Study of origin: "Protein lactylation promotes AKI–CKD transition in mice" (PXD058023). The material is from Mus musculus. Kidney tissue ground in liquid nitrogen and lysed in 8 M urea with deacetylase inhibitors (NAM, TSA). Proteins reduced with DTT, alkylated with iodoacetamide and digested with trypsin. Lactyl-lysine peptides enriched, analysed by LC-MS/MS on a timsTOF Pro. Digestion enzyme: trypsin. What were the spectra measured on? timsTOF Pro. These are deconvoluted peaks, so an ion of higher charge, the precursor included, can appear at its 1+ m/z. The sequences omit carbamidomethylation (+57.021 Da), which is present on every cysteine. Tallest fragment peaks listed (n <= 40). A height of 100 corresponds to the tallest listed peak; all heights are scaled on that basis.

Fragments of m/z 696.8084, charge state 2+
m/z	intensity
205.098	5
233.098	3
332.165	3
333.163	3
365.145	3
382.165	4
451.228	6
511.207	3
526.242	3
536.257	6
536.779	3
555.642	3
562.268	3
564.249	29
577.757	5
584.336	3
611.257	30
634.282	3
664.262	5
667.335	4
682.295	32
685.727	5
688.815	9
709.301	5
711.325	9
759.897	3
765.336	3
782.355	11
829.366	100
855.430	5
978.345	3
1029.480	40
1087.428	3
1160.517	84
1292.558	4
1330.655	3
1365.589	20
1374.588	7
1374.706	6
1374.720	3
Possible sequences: {"TMMK[Lactyl]FACFER": "90%"}
Modified residues: lactylation on K4
Formula: C60H93N15O17S3
Error: -1.0 ppm
Explained intensity: 72%
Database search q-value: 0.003
Protein match: Solute carrier family 25 member 3 (Slc25a3, Q8VEM8)
Residues: 226-235
Taxon: Mus musculus
Fragment annotation:
205.098	5	a2
233.098	3	?
332.165	3	internal MK[Lactyl]
333.163	3	?
365.145	3	?
382.165	4	?
451.228	6	y3
511.207	3	?
526.242	3	?
536.257	6	a4
536.779	3	?
555.642	3	?
562.268	3	?
564.249	29	b4
577.757	5	?
584.336	3	?
611.257	30	y4
634.282	3	?
664.262	5	?
667.335	4	?
682.295	32	y5
685.727	5	?
688.815	9	?
709.301	5	?
711.325	9	?
759.897	3	?
765.336	3	?
782.355	11	b6
829.366	100	y6
855.430	5	?
978.345	3	?
1029.480	40	y7
1087.428	3	?
1160.517	84	y8
1292.558	4	?
1330.655	3	?
1365.589	20	?
1374.588	7	?
1374.706	6	?
1374.720	3	?